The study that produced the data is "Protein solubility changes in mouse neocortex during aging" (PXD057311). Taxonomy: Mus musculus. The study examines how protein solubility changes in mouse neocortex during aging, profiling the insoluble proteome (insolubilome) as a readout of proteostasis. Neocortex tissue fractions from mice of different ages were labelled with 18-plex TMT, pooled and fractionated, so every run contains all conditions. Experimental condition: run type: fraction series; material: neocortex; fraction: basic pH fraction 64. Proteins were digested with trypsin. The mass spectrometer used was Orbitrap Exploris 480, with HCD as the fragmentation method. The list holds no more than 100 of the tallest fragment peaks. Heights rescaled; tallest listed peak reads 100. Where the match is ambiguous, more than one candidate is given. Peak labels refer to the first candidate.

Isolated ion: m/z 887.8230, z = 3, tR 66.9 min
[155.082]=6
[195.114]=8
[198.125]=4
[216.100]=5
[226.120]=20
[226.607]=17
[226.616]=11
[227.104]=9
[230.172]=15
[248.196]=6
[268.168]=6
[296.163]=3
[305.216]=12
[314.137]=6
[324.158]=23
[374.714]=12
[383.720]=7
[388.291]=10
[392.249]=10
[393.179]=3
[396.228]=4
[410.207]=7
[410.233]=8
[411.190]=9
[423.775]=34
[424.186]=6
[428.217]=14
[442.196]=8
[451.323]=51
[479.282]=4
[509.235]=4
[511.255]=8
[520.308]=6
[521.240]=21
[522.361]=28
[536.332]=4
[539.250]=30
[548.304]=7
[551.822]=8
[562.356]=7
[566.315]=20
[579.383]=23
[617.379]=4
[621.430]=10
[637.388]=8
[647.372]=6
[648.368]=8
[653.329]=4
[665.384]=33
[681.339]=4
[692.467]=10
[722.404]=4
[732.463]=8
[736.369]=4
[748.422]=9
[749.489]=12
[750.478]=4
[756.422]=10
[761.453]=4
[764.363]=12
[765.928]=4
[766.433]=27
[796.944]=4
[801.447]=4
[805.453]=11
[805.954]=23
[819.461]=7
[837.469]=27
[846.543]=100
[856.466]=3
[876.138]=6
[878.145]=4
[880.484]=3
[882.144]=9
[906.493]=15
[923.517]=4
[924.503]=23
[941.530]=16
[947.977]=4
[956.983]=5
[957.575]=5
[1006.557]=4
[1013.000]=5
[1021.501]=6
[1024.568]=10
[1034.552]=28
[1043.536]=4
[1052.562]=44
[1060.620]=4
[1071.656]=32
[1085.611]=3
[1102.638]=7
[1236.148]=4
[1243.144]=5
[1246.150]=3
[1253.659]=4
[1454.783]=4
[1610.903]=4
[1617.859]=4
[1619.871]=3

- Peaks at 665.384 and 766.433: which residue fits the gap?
  Peak-to-peak difference 101.049; matches threonine (T), residue mass 101.048.

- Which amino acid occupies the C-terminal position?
  K, that is, lysine.

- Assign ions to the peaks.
  451.32 [y1+ +K(+304.21)] | 579.38 [y2+ +Q] | 692.47 [y3+ +L] | 749.49 [y4+ +G] | 846.54 [y5+ +P] | 423.78 [y5++] | 1071.66 [y7+ +PQ] | 536.33 [y7++] | 805.45 [y12++] | 392.25 [b1+ +(+304.21)-S] | 479.28 [b2+ +S] | 566.32 [b3+ +S] | 665.38 [b4+ +V] | 766.43 [b5+ +T] | 837.47 [b6+ +A] | 924.50 [b7+ +S] | 1052.56 [b8+ +Q] | 562.36 [y2-NH3+] | 732.46 [y4-NH3+] | 957.58 [y6-NH3+] | 796.94 [y12-NH3++] | 548.30 [b3-H2O+] | 647.37 [b4-H2O+] | 748.42 [b5-H2O+] | 819.46 [b6-H2O+] | 906.49 [b7-H2O+] | 1034.55 [b8-H2O+] | 637.39 [a4+] | 1024.57 [a8+] | 882.14 [precursor-NH3+++] | 155.08 [internal PG] | 195.11 [internal PP] | 198.13 [internal QP-CO] | 216.10 [internal SQ] | 226.12 [internal QP] | 227.10 [internal PE] | 268.17 [internal PGL] | 314.14 [internal PES] | 324.16 [internal PPE] | 396.23 [internal QPGL] | 410.21 [internal SQPP] | 411.19 [internal PPES] | 442.20 [internal PESQ] | 539.25 [internal PPESQ] | 305.22 [cleaved tag]

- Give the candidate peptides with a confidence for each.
  (+304.21)-SSSVTASQPPESQPQPGLQK(+304.21), 99%

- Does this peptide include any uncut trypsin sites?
  No missed sites.